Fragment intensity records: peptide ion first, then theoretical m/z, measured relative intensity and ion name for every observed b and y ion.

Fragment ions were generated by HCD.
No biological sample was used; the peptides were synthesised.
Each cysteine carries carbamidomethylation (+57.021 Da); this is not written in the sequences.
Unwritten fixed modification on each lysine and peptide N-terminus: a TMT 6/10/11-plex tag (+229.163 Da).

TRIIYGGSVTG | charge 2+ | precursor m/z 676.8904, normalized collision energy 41
m/z 177.087 (1000) y2
m/z 276.155 (28) y3
m/z 331.218 (113) b1
m/z 438.779 (113) b5++
m/z 467.290 (268) b6++
m/z 487.319 (296) b2
m/z 495.800 (634) b7++
m/z 539.316 (986) b8++
m/z 588.851 (127) b9++
m/z 600.403 (127) b3
m/z 639.374 (56) b10++
m/z 713.487 (197) b4
m/z 876.550 (127) b5
m/z 933.572 (225) b6
m/z 990.593 (648) b7
m/z 1022.563 (56) y10
m/z 1077.625 (986) b8
m/z 1176.694 (70) b9

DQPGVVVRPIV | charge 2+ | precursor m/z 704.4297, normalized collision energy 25
m/z 328.223 (170) y3
m/z 345.197 (670) b1
m/z 473.256 (550) b2
m/z 484.324 (40) y4
m/z 540.822 (1000) b8++
m/z 570.308 (30) b3
m/z 645.890 (450) b10++
m/z 726.398 (170) b5
m/z 825.467 (90) b6
m/z 924.535 (50) b7
m/z 935.604 (350) y9
m/z 1063.662 (310) y10

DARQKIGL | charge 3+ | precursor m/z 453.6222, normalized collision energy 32
m/z 132.102 (30) y1
m/z 189.123 (60) y2
m/z 286.671 (80) b3++
m/z 302.207 (10) y3
m/z 345.197 (480) b1
m/z 350.701 (10) b4++
m/z 472.316 (10) y6++
m/z 507.835 (1000) y7++
m/z 572.335 (30) b3
m/z 659.465 (30) y4
m/z 787.524 (20) y5

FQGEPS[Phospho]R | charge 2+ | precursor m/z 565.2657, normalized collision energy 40
m/z 175.119 (300) y1
m/z 377.239 (230) b1
m/z 505.297 (210) b2
m/z 562.319 (270) b3
m/z 691.361 (1000) b4